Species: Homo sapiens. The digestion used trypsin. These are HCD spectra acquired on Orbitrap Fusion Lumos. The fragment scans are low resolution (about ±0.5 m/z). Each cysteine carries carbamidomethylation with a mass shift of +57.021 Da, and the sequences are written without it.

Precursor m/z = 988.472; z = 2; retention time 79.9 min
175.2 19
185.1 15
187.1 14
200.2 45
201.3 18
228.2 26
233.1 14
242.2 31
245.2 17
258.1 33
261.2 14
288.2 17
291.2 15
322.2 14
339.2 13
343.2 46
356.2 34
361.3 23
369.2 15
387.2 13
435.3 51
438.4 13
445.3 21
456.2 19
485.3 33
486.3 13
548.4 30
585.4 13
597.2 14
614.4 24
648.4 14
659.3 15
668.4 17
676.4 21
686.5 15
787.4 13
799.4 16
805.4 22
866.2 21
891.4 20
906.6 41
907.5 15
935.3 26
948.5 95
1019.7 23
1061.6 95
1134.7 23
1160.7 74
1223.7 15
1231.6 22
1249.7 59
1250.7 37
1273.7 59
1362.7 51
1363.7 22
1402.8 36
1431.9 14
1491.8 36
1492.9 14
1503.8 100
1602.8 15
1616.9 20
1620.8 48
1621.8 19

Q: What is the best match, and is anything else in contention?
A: NLQEEIS[Formyl]DLTEQLGSSGK
Confidence: 0.90

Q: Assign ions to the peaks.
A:
mz,ion
1249.7,y12+
435.3,y5+
1362.7,y13+
1620.8,y15+
200.2,a2+
906.6,y9+
1250.7,y12+ isotope
1491.8,y14+
356.2,b3+
485.3,b4+
548.4,y6+
228.2,b2+
614.4,b5+
1134.7,y11+
361.3,y4-NH3+
1019.7,y10+
1231.6,y12-H2O+
1363.7,y13+ isotope
805.4,y8+
676.4,y7+
866.2,y16-H2O++
1621.8,y15+ isotope
907.5,y9+ isotope
1602.8,y15-H2O+
291.2,y3+
1492.9,y14+ isotope
187.1,y2-NH3+
339.2,b3-NH3+
486.3,b4+ isotope
787.4,y8-H2O+